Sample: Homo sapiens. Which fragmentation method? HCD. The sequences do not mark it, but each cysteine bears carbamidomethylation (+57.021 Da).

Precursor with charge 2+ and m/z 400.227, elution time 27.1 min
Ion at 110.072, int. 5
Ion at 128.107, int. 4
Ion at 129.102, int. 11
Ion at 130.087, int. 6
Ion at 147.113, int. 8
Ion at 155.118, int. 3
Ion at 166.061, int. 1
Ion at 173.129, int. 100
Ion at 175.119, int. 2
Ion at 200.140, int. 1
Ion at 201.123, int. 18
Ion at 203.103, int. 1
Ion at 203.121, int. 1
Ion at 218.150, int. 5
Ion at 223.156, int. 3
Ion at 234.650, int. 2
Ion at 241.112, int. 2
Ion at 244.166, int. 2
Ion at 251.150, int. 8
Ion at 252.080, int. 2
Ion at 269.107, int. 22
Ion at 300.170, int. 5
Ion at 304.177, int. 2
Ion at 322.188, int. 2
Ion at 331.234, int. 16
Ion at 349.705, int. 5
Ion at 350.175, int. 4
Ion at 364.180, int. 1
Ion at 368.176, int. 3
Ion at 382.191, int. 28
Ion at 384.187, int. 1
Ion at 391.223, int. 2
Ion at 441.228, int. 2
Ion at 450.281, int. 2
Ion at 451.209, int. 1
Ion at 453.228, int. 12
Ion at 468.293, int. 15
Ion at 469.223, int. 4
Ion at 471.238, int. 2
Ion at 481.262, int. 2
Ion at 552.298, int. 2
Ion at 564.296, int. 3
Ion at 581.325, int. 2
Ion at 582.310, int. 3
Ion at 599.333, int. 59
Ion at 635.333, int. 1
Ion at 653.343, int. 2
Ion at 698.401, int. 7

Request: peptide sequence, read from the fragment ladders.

The neutral mass of the precursor (m/z 400.227, 2+) is 798.439 Da.

y ions in order from the C-terminus, measured from water plus a proton (19.018):
y1 147.113: +128.095 = K
y2 218.150: +71.037 = A
y3 331.234: +113.084 = L/I
y4 468.293: +137.059 = H
y5 599.333: +131.040 = M
y6 698.401: +99.068 = V
Remainder from the last y ion to MH+: 101.05 = T

Start at 1.007 (a proton) and follow the b series from the N-terminus:
b2 201.123: +200.116 = a gap that fits L/I + S, or T + V (order open)
b4 469.223: +268.100 = a gap that fits H + M (order open)
b5 582.310: +113.087 = L/I
b6 653.343: +71.033 = A
Going from the last b ion to the whole peptide (MH+ minus water): 128.09 = K

Calculated mass 798.442 Da; matched peptide TVMHLAK. Note that the steps do not separate L from I.

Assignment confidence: 0.99
Peaks accounted for: 110.07 -> H immonium | 129.10 -> y1-H2O | 130.09 -> y1-NH3 | 147.11 -> y1 | 173.13 -> a2 | 200.14 -> y2-H2O | 201.12 -> b2 | 218.15 -> y2 | 223.16 -> int. HL-CO | 234.65 -> y4²⁺ | 241.11 -> int. MH-CO | 251.15 -> int. HL | 269.11 -> int. MH | 300.17 -> y5²⁺ | 322.19 -> int. HLA | 331.23 -> y3 | 349.71 -> y6²⁺ | 368.18 -> int. VMH | 382.19 -> int. MHL | 391.22 -> precursor-H2O²⁺ | 441.23 -> a4 | 450.28 -> y4-H2O | 451.21 -> b4-H2O | 453.23 -> int. MHLA | 468.29 -> y4 | 469.22 -> b4 | 481.26 -> int. VMHL | 564.30 -> b5-H2O | 582.31 -> b5 | 599.33 -> y5 | 635.33 -> b6-H2O | 653.34 -> b6 | 698.40 -> y6